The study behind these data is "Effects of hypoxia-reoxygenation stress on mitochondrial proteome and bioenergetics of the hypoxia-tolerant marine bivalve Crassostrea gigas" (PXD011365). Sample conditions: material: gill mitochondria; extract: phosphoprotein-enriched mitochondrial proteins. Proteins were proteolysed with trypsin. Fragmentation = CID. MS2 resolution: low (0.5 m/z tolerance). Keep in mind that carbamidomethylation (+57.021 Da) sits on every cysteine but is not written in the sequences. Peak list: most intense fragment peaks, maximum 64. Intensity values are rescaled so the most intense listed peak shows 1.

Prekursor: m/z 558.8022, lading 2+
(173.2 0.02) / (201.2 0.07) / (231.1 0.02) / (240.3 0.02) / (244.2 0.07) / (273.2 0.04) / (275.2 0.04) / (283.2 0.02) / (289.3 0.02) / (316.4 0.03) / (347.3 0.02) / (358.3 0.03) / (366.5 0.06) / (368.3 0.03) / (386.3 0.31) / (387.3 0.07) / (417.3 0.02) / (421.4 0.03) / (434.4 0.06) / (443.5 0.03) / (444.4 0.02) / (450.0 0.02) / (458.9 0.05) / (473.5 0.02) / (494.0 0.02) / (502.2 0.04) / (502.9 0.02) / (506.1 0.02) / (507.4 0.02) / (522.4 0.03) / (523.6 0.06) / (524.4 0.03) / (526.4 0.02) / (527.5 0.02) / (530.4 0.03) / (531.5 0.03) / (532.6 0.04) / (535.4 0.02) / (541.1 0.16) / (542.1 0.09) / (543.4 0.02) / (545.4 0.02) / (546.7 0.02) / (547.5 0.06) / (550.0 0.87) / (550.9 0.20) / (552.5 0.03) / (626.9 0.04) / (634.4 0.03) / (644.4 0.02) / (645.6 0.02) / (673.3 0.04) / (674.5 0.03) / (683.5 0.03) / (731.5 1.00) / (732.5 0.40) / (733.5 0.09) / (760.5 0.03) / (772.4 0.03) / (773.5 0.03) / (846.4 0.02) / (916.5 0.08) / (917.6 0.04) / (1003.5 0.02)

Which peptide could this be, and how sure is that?
LSGQPSLSTAR
Estimated probability: 99%

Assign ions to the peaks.
y3 347.3; y4 434.4; y5 547.5; y6 634.4; y7 731.5; y9 916.5; y9^2+ 458.9; b2 201.2; b4 386.3; b7 683.5; y4-NH3 417.3; y5-NH3 530.4; b4-H2O 368.3; a2 173.2; a4 358.3; p-H2O^2+ 550.0; b4 iso1 387.3; y7 iso1 732.5; y9 iso1 917.6

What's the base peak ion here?
m/z 731.5 corresponds to y7, i.e. the last 7 residues (PSLSTAR), charge 1+.

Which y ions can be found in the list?
y3, y4, y5, y6, y7 and y9.